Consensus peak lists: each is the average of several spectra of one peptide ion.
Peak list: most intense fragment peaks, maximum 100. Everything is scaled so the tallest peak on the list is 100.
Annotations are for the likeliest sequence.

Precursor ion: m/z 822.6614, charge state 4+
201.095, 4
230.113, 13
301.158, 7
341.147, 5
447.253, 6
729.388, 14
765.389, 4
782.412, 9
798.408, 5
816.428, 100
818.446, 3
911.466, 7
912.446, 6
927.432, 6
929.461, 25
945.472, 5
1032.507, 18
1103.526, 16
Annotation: 230.113 -> b2; 301.158 -> b3; 447.253 -> y5; 729.388 -> b7; 765.389 -> y32^4+; 782.412 -> b8-18; 798.408 -> y9-18; 816.428 -> y9; 911.466 -> b9-18; 912.446 -> b9-17; 927.432 -> y10-18; 929.461 -> b9; 945.472 -> y10; 1032.507 -> y11; 1103.526 -> y12
Interpretation: TQAVETVAEVVGTGNGSLQETLASEPSANGAATK
Probability: 90%
Modified residues: none
Calculated monoisotopic mass: 3286.6165 Da
Explained intensity: 95%

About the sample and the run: Material from Zea mays was analysed. Fragmentation = CID.